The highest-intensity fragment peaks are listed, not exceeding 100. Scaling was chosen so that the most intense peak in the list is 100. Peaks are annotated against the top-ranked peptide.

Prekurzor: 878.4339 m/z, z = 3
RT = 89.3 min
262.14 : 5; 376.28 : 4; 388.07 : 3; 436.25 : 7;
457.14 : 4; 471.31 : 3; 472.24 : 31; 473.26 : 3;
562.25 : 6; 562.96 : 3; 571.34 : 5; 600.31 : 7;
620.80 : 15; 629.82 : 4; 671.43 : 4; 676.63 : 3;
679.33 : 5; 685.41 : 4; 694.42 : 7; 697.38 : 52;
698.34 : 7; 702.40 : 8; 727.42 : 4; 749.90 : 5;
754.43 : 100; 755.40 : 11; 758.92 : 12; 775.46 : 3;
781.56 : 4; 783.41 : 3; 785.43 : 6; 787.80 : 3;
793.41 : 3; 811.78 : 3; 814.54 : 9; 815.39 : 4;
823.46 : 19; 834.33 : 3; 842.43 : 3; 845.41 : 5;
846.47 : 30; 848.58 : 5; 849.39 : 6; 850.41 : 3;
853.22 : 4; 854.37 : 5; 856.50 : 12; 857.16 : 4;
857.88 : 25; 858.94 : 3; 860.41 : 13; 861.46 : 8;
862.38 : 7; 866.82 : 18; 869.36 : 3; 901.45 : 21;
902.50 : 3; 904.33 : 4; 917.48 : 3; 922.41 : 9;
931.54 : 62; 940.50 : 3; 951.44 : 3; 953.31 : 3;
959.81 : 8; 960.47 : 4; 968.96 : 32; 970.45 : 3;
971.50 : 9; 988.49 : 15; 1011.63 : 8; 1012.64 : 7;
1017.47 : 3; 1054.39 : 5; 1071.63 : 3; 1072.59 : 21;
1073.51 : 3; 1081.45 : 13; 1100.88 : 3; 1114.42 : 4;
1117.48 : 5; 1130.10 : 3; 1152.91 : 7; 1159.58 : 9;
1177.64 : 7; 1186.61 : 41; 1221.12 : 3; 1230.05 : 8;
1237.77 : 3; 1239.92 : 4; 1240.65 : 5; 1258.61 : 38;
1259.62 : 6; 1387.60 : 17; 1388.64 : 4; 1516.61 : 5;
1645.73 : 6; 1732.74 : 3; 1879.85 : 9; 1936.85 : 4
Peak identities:
* 262.14 = y2 +SR
* 472.24 = y4 +PI
* 697.38 = y6 +PQ
* 754.43 = y7 +G
* 901.45 = y8 +F
* 988.49 = y9 +S
* 1117.48 = y10 +E
* 781.56 = y14 2+
* 471.31 = b2 +[TMT6plex]-QL
* 671.43 = b4 +EA
* 785.43 = b5 +N
* 856.50 = b6 +A
* 971.50 = b7 +D
* 1159.58 = b9 +TS
* 1258.61 = b10 +V
* 1387.60 = b11 +E
* 694.42 = b11 2+
* 758.92 = b12 2+ +E
* 1645.73 = b13 +E
* 1732.74 = b14 +S
* 866.82 = b14 2+
* 1879.85 = b15 +F
* 940.50 = b15 2+
* 1936.85 = b16 +G
* 968.96 = b16 2+
* 1081.45 = b18 2+ +PQ
* 1186.61 = b20 2+ +PI
* 1230.05 = b21 2+ +S
* 970.45 = y9-H2O
* 1240.65 = b10-H2O
* 685.41 = b11-H2O 2+
* 749.90 = b12-H2O 2+
* 814.54 = b13-H2O 2+
* 857.88 = b14-H2O 2+
* 931.54 = b15-H2O 2+
* 1177.64 = b20-H2O 2+
* 1221.12 = b21-H2O 2+
* 1072.59 = b8 or b18-H2O 2+
* 473.26 = y4 13C
* 698.34 = y6 13C
* 755.40 = y7 13C
* 902.50 = y8 13C
* 1259.62 = b10 13C
* 1388.64 = b11 13C
Rank 1: [TMT6plex]-QLEANADTSVEEESFGPQPISR (high, 99%)
Error: -0.8 ppm | Cleavages seen: 17 of 21 | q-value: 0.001 | From protein: DNA repair protein RAD51 homolog 1 (RAD51, Q06609) | Protein positions: 6-27 | Organism: Homo sapiens | Precursor neutral mass: 2632.280 Da | Cleavage: one end was not made by the enzyme | Residues the ladder does not order: Q1-L2, E3-A4, P17-Q18, P19-I20

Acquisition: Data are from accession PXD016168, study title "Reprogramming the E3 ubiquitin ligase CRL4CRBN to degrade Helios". The sample is from Homo sapiens. The sample: run type: fraction series; strain: Jurkat; material: cells; health: T-cell acute lymphoblastic leukemia cell line; time: 4 hours; tmt channels: vehicle (DMSO) x3, ALV1 1 µM, ALV2 1 µM; fraction: 4. The digesting enzyme was trypsin. Setup: Orbitrap Fusion Lumos, CID. MS2 resolution: low (0.5 m/z tolerance).